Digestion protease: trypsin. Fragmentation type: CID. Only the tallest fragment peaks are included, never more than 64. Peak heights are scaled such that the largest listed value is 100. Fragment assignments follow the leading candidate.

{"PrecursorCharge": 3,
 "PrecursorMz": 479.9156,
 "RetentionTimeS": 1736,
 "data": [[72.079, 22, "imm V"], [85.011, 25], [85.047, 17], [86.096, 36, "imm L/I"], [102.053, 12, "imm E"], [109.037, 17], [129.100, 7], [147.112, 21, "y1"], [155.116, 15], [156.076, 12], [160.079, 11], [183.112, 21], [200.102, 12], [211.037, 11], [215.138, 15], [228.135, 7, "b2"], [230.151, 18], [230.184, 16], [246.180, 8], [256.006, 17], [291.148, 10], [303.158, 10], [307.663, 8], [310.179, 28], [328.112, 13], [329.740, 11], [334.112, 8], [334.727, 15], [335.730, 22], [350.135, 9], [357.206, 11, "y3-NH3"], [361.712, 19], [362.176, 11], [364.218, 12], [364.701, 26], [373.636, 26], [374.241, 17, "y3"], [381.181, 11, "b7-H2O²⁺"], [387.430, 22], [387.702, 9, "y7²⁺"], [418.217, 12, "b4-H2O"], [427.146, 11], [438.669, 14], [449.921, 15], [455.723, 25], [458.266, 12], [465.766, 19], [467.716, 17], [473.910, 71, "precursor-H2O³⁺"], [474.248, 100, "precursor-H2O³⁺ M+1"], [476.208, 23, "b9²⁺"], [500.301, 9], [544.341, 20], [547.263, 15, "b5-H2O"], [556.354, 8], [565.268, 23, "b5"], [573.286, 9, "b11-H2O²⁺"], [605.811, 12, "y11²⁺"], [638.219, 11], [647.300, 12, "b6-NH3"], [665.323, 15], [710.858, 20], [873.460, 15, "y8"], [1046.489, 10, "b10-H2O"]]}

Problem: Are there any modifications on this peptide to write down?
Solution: No reportable modification.

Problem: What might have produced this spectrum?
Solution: QVAHEVDGDIVQK - 0.95